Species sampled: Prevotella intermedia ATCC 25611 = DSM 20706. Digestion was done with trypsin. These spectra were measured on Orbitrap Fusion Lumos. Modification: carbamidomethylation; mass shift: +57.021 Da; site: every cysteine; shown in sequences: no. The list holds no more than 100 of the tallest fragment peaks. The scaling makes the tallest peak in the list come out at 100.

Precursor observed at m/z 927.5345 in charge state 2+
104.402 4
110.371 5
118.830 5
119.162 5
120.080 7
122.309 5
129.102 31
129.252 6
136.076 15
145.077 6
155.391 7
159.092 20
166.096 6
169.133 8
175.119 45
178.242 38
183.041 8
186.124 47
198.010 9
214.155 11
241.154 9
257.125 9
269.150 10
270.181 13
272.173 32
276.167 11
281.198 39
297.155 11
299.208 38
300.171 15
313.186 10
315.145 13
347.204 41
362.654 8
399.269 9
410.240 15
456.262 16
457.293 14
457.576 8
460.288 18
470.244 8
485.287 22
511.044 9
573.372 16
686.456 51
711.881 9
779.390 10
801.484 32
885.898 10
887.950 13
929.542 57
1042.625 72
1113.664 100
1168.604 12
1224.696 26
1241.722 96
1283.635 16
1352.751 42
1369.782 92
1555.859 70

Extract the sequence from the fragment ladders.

Neutral mass 1853.054 Da (precursor m/z 927.5345, 2+).

From the C-terminus, the y series, with water plus one proton (19.018) as its origin:
y1 175.119: +156.101 = R
y2 276.167: +101.048 = T
y3 347.204: +71.037 = A
y4 460.288: +113.084 = L/I
y5 573.372: +113.084 = L/I
y6 686.456: +113.084 = L/I
y7 801.484: +115.028 = D
y8 929.542: +128.058 = Q
y9 1042.625: +113.083 = L/I
y10 1113.664: +71.039 = A
y11 1241.722: +128.058 = Q
y12 1369.782: +128.060 = Q
y13 1555.859: +186.077 = W
From the final y ion to the full peptide (MH+): 298.20 = a stretch of undetermined residues

The b-ion series, read from the N-terminus, with a start of 1.007 (one proton):
b2 186.124: +185.117 = a gap that could be G + K
b3 299.208: +113.084 = L/I
b4 485.287: +186.079 = W
b 1168.604: +683.317 = a stretch of undetermined residues

From these steps alone: {185.117}LWQQALQDLLLATR. L = Leu or Ile.

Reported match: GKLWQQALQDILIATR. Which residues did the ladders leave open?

- GK: calculated 185.116, observed 185.117
The peptide's calculated mass is 1853.052 Da.

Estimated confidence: almost certain
Fragment assignments: 159.092 -> imm(W); 175.119 -> y1; 186.124 -> b2; 257.125 -> QQ internal; 276.167 -> y2; 281.198 -> b3-H2O; 299.208 -> b3; 300.171 -> LW internal; 313.186 -> QAL internal; 315.145 -> WQ internal; 347.204 -> y3; 457.293 -> a4; 460.288 -> y4; 485.287 -> b4; 573.372 -> y5; 686.456 -> y6; 801.484 -> y7; 929.542 -> y8; 1042.625 -> y9; 1113.664 -> y10; 1168.604 -> b10; 1224.696 -> y11-NH3; 1241.722 -> y11; 1352.751 -> y12-NH3; 1369.782 -> y12; 1555.859 -> y13